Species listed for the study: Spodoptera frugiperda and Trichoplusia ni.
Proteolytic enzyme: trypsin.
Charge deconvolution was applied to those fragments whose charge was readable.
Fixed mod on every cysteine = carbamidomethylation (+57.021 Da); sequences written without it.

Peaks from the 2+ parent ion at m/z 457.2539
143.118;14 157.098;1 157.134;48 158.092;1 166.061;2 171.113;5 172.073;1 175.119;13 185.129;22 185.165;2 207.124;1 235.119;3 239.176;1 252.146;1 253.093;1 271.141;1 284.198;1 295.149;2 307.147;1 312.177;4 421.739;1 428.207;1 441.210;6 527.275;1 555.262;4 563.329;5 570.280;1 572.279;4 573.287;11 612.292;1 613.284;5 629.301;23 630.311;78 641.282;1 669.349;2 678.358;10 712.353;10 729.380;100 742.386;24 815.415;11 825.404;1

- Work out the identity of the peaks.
  y6 at 729.380, y5 at 630.311, a2 at 157.134, b2 at 185.129, y1 at 175.119, y4 at 573.287, y6-NH3 at 712.353, y5-NH3 at 613.284, y2 at 312.177, y2-NH3 at 295.149, y5-NH3^2 at 307.147, b3 at 284.198, y7^2 at 421.739, internal VG at 157.098, y1-NH3 at 158.092, internal VGN at 271.141, internal GN at 172.073

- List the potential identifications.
  AIVGNFHR, 0.99